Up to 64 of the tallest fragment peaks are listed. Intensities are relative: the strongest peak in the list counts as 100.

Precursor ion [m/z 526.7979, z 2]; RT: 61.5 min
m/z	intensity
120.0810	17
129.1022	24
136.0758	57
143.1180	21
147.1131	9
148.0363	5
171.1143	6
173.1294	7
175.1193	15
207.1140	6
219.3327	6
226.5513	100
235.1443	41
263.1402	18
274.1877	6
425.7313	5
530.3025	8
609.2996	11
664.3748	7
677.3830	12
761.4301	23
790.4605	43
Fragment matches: {"175.1193": "y1", "530.3025": "y4", "677.3830": "y5", "790.4605": "y6", "263.1402": "b2", "235.1443": "a2", "120.0810": "F immonium", "136.0758": "Y immonium"}
Top hit: YVLFNQLR
Est. probability: 98%
Also possible: none
Mods: none | Calculated monoisotopic mass: 1051.5815 Da | Precursor error: -0.2 ppm | Matched intensity: 47% | Bond coverage: 4 of 7 | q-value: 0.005 | Protein match: Actin-like ATPase domain-containing protein (FOMPIDRAFT_1036486, S8FRN3) | Position in protein: 116-123

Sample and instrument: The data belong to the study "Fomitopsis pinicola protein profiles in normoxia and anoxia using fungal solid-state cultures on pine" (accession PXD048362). Sample organism: Fomitopsis pinicola. Proteins were proteolysed with trypsin. Acquisition was done on Orbitrap Exploris 480.